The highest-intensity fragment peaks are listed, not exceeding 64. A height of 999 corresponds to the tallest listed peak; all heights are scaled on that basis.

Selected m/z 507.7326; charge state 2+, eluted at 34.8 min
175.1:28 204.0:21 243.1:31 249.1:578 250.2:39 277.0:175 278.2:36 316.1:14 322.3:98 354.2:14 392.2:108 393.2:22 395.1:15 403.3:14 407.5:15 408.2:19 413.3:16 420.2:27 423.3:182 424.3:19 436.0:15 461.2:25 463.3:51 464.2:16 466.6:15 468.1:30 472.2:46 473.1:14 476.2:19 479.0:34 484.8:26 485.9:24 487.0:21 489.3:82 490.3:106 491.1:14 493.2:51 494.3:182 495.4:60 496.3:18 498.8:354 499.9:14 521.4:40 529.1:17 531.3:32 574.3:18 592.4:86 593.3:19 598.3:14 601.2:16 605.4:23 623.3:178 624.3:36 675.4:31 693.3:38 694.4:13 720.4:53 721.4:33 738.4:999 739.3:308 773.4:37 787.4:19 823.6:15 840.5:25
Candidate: (+42.01)-M(+15.99)SDSLTFR
Estimated confidence: 0.99
PTMs: acetylation on the N-terminus and oxidation on M1 | Formula: C42H67N11O16S | Calculated mass: 1013.4488 Da | Precursor mass error: +1.8 ppm | Share of listed intensity explained: 72% | Cleavages seen: 6 of 7 | Source protein: Chromosome initiation inhibitor (GRAN_4730, A0A4V1L540) | Residues: 1-8
Marked peaks:
y1	175.1
a2	249.1
b2	277.0
y2	322.3
b3	392.2
b3 M+1	393.2
y3	423.3
y3 M+1	424.3
b4-H2O	461.2
b4	479.0
parent-H2O 2+	498.8
b5	592.4
b5 M+1	593.3
y5-H2O	605.4
y5	623.3
y5 M+1	624.3
b6-H2O	675.4
b6	693.3
b6 M+1	694.4
y6-H2O	720.4
y6	738.4
y6 M+1	739.3
b7	840.5

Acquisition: Organism of origin: Granulicella sp. Recorded for this sample: strain: 5B5; genome: CP046444; material: cells (cytosolic protein extract); time: day 4 of growth; medium: PSYL5 medium. Digestion was done with trypsin. Instrument: LTQ Orbitrap Velos; fragmentation: CID. Fragment m/z values are accurate only to about 0.5.